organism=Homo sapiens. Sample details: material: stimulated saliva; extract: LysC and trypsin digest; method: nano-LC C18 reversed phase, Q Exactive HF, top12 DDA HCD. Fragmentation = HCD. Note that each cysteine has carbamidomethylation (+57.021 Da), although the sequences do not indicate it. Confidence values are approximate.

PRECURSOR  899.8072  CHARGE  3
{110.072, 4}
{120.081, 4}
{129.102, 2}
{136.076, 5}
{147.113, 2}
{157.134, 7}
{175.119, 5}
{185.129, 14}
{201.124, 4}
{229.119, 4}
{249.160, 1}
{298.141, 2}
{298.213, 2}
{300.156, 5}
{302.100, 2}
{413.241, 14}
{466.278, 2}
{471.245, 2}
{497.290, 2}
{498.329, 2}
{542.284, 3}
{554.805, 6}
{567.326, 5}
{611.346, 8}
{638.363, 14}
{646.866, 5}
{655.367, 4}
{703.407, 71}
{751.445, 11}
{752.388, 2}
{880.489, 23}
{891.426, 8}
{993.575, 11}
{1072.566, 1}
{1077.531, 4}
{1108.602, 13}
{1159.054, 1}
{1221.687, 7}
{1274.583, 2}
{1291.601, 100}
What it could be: {"REYQELMNVKLALDIEIATYRK at M+1": "tentative", "REYQ(deam)ELMNVKLALDIEIATYRK": "speculative", "REYQELMN(deam)VKLALDIEIATYRK": "speculative"}
Protein: Keratin, type II cytoskeletal 8 (KRT8, P05787) | Protein's organism: Homo sapiens | Precursor neutral mass: 2696.400 Da (M+1 peak)
Annotation, taking the likeliest candidate: 147.11 [y1] | 466.28 [y3] | 567.33 [y4] | 638.36 [y5] | 751.45 [y6] | 880.49 [y7] | 993.58 [y8] | 497.29 [y8²⁺] | 1108.60 [y9] | 554.81 [y9²⁺] | 1221.69 [y10] | 611.35 [y10²⁺] | 646.87 [y11²⁺] | 703.41 [y12²⁺] | 129.10 [y1-H2O] | 157.13 [internal-LA-CO] | 185.13 [internal-LA] | 201.12 [internal-LD-CO] | 229.12 [internal-LD] | 298.21 [internal-LAL] | 300.16 [internal-ALD] | 413.24 [internal-LALD] | 471.25 [internal-LDIE] | 136.08 [imm(Y)]